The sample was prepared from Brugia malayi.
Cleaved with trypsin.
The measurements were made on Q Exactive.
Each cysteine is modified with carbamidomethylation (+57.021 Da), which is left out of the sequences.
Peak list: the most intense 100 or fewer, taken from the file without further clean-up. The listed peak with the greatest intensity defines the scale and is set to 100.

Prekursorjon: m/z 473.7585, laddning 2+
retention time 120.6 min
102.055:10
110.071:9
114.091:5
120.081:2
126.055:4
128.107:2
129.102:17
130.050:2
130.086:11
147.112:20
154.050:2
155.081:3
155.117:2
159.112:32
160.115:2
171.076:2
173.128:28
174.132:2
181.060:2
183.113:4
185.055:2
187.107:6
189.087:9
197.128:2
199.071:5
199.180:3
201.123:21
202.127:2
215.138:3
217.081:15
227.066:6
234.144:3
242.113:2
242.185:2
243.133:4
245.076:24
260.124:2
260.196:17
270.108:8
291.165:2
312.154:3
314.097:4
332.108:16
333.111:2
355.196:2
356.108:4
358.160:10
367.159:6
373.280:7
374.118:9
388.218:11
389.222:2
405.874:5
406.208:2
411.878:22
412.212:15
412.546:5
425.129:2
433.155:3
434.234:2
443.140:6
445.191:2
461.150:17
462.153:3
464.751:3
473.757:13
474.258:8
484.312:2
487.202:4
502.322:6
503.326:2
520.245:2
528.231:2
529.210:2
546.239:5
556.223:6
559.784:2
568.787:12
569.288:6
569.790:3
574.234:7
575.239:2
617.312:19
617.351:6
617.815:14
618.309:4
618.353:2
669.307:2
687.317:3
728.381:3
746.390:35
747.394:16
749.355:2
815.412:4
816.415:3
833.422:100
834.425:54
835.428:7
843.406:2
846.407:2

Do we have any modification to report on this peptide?
No modifications to list.

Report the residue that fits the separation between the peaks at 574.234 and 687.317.
A gap of 113.083 fits leucine or isoleucine (L/I), residue mass 113.084.

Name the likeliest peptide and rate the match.
1. ISEDELLK 99%

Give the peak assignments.
- y1, 147.112
- y2, 260.196
- y3, 373.280
- y4, 502.322
- y5, 617.351
- y6, 746.390
- y7, 833.422
- b2, 201.123
- b4, 445.191
- b5, 574.234
- b6, 687.317
- y1-H2O, 129.102
- y1-NH3, 130.086
- y2-H2O, 242.185
- y4-H2O, 484.312
- y6-H2O, 728.381
- y7-H2O, 815.412
- b2-H2O, 183.113
- b3-H2O, 312.154
- b5-H2O, 556.223
- b6-H2O, 669.307
- a2, 173.128
- a5, 546.239
- prec-H2O^2, 464.751
- prec^2, 473.757
- int. SE-CO, 189.087
- int. SE-H2O, 199.071
- int. EL-CO, 215.138
- int. SE, 217.081
- int. ED-H2O, 227.066
- int. EL, 243.133
- int. ED, 245.076
- int. SED-H2O, 314.097
- int. SED, 332.108
- int. EDE-H2O, 356.108
- int. DEL, 358.160
- int. EDE, 374.118
- int. SEDE, 461.150
- int. EDEL, 487.202
- imm E, 102.055
- a2+i, 174.132
- b2+i, 202.127
- int. SED+i, 333.111
- int. SEDE+i, 462.153
- prec^2+i, 474.258
- y4+i, 503.326
- b5+i, 575.239
- y5+i, 618.353
- y6+i, 747.394
- y7-H2O+i, 816.415
- y7+i, 834.425
- y7+2i, 835.428

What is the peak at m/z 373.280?
You are looking at y3 at m/z 373.280, which corresponds to the last 3 residues (LLK), charge 1+.

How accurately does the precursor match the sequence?
The theoretical m/z is 473.7582, which gives an error of +0.6 ppm.

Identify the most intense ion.
m/z 833.422 is assigned as y7, that is, the last 7 residues (SEDELLK), charge 1+.